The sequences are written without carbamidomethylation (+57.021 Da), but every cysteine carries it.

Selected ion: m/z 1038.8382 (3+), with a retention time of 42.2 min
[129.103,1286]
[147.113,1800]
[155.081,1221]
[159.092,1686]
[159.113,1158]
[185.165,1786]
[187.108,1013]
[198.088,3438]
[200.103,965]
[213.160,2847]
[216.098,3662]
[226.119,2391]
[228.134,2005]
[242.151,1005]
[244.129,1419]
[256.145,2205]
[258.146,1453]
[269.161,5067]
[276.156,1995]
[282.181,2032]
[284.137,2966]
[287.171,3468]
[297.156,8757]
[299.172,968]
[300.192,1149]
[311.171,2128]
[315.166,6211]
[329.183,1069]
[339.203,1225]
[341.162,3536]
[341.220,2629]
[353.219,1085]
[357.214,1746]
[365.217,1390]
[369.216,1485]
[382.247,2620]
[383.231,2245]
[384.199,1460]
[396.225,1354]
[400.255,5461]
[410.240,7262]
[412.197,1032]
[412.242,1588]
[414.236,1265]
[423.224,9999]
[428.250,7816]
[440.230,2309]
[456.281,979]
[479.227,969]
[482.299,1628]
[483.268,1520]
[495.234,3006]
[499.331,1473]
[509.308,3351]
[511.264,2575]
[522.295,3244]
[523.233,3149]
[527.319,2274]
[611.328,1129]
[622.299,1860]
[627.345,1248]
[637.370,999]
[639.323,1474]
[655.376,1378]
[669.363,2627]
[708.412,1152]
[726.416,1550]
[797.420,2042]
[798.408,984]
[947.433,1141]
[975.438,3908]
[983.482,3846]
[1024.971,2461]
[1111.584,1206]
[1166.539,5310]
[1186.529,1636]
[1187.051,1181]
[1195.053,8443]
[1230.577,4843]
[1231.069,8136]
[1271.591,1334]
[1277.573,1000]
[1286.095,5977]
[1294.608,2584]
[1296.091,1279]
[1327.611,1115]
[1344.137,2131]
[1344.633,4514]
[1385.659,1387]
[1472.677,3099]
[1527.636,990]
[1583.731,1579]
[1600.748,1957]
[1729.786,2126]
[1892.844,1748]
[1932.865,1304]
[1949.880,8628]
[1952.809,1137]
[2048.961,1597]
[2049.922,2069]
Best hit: unknown
Neutral mass: 3113.493 Da

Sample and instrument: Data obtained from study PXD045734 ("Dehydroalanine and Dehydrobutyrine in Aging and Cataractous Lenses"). Taxonomy: Homo sapiens. Conditions of this sample: material: lens fiber cells; extract: urea-insoluble fraction. Cleaved with trypsin. Fragmentation by HCD; spectra measured on Q Exactive.